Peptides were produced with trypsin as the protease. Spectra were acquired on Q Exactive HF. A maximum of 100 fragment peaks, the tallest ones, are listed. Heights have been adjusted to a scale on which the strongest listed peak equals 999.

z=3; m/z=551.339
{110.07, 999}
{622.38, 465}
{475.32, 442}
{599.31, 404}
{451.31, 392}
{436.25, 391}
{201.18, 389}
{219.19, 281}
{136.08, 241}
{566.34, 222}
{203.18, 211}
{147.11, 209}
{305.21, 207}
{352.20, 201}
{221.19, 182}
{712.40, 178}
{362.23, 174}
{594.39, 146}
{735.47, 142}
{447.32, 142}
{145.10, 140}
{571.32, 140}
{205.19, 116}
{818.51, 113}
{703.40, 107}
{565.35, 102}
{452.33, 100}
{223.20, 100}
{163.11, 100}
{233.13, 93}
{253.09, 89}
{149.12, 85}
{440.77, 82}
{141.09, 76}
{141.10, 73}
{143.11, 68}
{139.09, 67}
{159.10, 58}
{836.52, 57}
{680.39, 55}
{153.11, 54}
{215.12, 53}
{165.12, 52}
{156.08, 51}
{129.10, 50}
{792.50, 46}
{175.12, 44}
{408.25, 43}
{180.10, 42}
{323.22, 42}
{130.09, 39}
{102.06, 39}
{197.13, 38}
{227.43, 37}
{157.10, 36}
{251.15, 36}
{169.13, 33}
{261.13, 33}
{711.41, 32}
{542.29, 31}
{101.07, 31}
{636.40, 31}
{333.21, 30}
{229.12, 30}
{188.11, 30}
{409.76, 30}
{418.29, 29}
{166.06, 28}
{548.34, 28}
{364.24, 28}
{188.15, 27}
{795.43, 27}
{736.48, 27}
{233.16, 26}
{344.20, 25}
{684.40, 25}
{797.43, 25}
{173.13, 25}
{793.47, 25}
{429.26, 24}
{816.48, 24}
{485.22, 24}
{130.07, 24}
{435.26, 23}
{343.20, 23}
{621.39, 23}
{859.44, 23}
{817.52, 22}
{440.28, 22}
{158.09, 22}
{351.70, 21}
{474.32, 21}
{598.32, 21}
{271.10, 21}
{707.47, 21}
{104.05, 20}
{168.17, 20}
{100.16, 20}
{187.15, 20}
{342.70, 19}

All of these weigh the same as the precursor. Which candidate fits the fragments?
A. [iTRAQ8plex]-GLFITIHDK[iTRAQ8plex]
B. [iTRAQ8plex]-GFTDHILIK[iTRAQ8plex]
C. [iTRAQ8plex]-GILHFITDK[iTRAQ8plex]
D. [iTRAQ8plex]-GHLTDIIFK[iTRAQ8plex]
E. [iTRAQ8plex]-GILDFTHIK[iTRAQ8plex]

Option A, [iTRAQ8plex]-GLFITIHDK[iTRAQ8plex]. The matched b and y ions number 9 for A, 2 for B, 4 for C, 2 for D and 3 for E.

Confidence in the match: confident, 99%
Peaks accounted for:
ion	m/z
imm H	110.07
whole tag	305.21
y3-H2O++	343.20
y3++	352.20
b1	362.23
a2	447.32
y1	451.31
b2	475.32
y2-H2O	548.34
y2	566.34
a3	594.39
b3	622.38
y3	703.40
a4	707.47
b4	735.47
y4	816.48
b5-H2O	818.51